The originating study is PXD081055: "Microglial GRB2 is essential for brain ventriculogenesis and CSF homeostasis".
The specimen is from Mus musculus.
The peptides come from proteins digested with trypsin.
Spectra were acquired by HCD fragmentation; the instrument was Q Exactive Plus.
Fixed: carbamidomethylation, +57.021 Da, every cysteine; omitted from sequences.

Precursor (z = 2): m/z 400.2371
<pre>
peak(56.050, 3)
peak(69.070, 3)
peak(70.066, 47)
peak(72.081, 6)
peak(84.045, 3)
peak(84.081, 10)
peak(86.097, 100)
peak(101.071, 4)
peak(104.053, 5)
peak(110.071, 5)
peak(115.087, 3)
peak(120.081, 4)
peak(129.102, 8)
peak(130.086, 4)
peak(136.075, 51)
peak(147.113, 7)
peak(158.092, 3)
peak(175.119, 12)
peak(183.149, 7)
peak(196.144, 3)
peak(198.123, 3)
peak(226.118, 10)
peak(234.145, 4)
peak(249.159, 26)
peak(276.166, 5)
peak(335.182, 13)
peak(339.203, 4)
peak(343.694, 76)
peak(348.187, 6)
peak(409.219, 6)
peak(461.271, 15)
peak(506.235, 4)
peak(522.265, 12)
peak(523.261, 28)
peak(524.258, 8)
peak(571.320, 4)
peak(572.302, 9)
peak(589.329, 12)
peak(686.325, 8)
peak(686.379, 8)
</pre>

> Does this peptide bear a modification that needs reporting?
Negative.

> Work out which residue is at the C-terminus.
Lysine, K.

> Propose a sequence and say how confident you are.
LPQLNSK
Conf.: 0.98

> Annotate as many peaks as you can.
{"P immonium": 70.066, "Q-17 immonium": 84.045, "K-17 immonium": 84.081, "L/I immonium": 86.097, "Q immonium": 101.071, "y1-18": 129.102, "y1-17": 130.086, "y1": 147.113, "a2": 183.149, "internal PQ-28": 198.123, "internal PQ": 226.118, "y2": 234.145, "y6-17^2+": 335.182, "b3": 339.203, "y6^2+": 343.694, "y3": 348.187, "y4": 461.271, "y5-18": 571.320, "y5-17": 572.302, "y5": 589.329, "y6": 686.379}

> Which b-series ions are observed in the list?
b3.

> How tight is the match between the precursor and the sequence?
The computed m/z is 400.2373; the error is therefore -0.4 ppm.